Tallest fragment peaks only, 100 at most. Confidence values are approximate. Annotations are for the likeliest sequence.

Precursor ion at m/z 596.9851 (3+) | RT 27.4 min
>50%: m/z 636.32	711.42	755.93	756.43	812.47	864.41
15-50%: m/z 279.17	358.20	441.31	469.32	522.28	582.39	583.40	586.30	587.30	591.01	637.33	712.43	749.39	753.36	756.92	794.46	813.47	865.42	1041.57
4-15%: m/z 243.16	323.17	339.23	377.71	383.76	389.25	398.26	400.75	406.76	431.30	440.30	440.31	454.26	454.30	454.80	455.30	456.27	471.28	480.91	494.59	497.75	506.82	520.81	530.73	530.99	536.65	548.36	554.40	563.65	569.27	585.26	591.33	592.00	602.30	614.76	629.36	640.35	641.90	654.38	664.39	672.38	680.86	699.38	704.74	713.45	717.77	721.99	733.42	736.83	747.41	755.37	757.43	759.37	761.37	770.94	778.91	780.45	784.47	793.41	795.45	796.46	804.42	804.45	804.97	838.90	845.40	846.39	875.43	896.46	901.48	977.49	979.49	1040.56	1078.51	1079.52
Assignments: 279.17 y2 | 398.26 b3 | 406.76 b7 2+ | 441.31 a4 | 454.30 b8-H2O 2+ | 469.32 b4 | 520.81 b9 2+ | 522.28 y4 | 554.40 a5 | 582.39 b5 | 591.01 prec-H2O 3+ | 636.32 y5 | 637.33 y5 isotope | 711.42 b6 | 712.43 b6 isotope | 749.39 y6 | 755.93 b13 2+ | 794.46 b7-H2O | 795.45 b7-H2O isotope | 804.42 b14 2+ | 812.47 b7 | 813.47 b7 isotope | 864.41 y7 | 865.42 y7 isotope | 977.49 y8 | 1040.56 b9 | 1078.51 y9
Proposed sequence: RQLALETIDINKDPY [99%]
Modified residues: none
Calculated monoisotopic mass: 1787.9418 Da
Matched intensity: 48%
Protein match: Splicing factor 3A subunit 2 (SF3A2, Q15428)
Taxon: Homo sapiens
Observed mass: 1787.933 Da
Stretches of unproven order: R1-L3, K12-D13

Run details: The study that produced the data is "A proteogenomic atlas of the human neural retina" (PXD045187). Sample organism: Homo sapiens. The proteins had been digested by chymotrypsin. The instrument used was timsTOF Pro 2. MS2 resolution: low (0.5 m/z tolerance).